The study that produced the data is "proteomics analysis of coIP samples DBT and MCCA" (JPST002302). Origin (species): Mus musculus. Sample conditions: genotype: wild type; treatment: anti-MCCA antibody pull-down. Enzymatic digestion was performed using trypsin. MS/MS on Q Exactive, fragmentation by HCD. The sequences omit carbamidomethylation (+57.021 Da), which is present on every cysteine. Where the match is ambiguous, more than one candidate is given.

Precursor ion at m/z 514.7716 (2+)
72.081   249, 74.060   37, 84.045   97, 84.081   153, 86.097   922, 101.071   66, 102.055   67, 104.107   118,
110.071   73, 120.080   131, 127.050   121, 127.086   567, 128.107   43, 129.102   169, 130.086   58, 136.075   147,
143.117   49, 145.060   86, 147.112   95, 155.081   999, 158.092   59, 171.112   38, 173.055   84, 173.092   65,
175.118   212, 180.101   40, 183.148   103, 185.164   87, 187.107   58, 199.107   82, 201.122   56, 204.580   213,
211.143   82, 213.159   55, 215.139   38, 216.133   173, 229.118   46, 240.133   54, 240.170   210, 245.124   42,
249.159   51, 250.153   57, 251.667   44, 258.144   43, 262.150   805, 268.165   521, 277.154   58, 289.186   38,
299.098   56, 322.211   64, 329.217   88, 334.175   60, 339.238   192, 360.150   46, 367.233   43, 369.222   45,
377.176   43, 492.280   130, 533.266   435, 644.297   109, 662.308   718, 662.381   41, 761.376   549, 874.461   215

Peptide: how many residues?
10 residues long.

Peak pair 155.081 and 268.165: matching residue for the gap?
The two peaks differ by 113.084; this matches leucine or isoleucine (L/I), residue mass 113.084.

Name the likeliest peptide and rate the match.
GPLVQ(deam)GVDSR (confidence 99%)

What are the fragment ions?
72.081 imm. V, 86.097 imm. L/I, 127.086 a2, 155.081 b2, 158.092 y1-17, 175.118 y1, 183.148 int PL-28, 185.164 int LV-28, 201.122 int VQ(deam)-28, 211.143 int PL, 213.159 int LV, 229.118 int VQ(deam), 240.170 a3, 245.124 y2-17, 250.153 b3-18, 262.150 y2, 268.165 b3, 339.238 a4, 360.150 y3-17, 367.233 b4, 377.176 y3, 533.266 y5, 644.297 y6-18, 662.308 y6, 761.376 y7, 874.461 y8